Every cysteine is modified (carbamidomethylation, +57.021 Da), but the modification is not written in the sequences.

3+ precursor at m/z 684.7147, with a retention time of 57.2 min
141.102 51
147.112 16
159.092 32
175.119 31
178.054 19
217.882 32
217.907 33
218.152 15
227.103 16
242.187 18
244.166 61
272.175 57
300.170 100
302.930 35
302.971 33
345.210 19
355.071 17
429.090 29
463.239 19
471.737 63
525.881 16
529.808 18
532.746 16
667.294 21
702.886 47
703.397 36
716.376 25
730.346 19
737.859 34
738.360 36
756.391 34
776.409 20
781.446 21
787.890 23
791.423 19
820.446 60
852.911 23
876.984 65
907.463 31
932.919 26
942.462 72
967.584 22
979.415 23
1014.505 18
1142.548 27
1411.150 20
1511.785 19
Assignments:
mz,ion
147.112,y1 +K
244.166,y2 +P
345.210,y3 +T
716.376,y6 +GWQ
942.462,y8 +PE
471.737,y8++
1142.548,y10 +EA
1511.785,y14
756.391,y14++
820.446,y15++ +K
876.984,y16++ +L
300.170,b2 +IW
272.175,a2
227.103,PE internal
242.187,LK internal
159.092,immonium W
Putative peptide: IWLKAGLKEAPEGWQTPK
Probability: 0.99
Other possibilities: n/a
PTMs: none; Bond coverage: 9 of 17; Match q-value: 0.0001; Taxon: Homo sapiens; Residues the ladder does not order: I1-W2, A5-K8, E9-A10, P11-E12, G13-Q15

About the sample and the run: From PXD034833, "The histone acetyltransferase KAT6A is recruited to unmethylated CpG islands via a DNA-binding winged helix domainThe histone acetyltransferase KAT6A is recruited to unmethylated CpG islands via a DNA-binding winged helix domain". In terms of species, the sample is from Homo sapiens. The sample: strain: HEK293; material: cells; extract: FLAG immunoprecipitation. Enzyme used for proteolysis: trypsin. MS instrument: Q Exactive HF | fragmentation: HCD.